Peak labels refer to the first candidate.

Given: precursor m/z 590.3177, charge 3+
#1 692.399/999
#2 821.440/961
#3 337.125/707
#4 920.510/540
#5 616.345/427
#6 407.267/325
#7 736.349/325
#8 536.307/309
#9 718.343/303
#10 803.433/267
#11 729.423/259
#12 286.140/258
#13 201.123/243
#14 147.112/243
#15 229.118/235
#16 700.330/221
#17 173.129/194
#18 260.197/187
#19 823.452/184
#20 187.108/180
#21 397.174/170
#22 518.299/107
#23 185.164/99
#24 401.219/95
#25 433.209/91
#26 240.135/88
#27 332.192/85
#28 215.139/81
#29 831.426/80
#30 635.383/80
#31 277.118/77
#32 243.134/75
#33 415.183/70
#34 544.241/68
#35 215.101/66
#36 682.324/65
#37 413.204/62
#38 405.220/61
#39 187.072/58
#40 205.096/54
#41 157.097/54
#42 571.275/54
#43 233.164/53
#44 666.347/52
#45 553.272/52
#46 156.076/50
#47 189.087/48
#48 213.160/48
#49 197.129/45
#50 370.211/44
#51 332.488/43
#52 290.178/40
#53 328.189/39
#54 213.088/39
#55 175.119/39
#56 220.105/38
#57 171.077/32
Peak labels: 147.112 (y1 +K) | 260.197 (y2 +L) | 407.267 (y3 +F) | 536.307 (y4 +E) | 635.383 (y5 +V) | 692.399 (y6 +G) | 821.440 (y7 +E) | 920.510 (y8 +V) | 205.096 (b2 +FG) | 736.349 (b7) | 518.299 (y4-H2O) | 803.433 (y7-H2O) | 401.219 (b4-H2O) | 718.343 (b7-H2O) | 831.426 (b8-H2O) | 157.097 (int(GV)) | 171.077 (int(TS-H2O)) | 185.164 (int(IV-CO)) | 187.072 (int(EG)) | 189.087 (int(TS)) | 197.129 (int(LT-H2O)) | 201.123 (int(VE-CO)) | 213.160 (int(IV)) | 215.139 (int(LT)) | 229.118 (int(VE)) | 243.134 (int(EI)) | 277.118 (int(EF)) | 286.140 (int(VEG)) | 415.183 (int(EGVE)) | 433.209 (int(GVEF))
First choice: FGLTSTEIVEGVEFLK (prob. 99%)
Error: +1.0 ppm
Backbone bonds with an ion: 10 of 15
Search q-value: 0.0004
Protein match: Biosynthetic arginine decarboxylase (speA, A0A1Z3NCA5)
Location: 218-233
Observed mass: 1767.931 Da
Order not fixed by the main ion series: F1-G2, L3-E7

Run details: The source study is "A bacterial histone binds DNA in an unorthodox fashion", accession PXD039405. Sample conditions: organism: Bdellovibrio bacteriovorus; material: cells; extract: whole cell extract; method: Q Exactive, HCD, 120 min gradient. Enzyme: trypsin. Tandem mass spectra were obtained by HCD.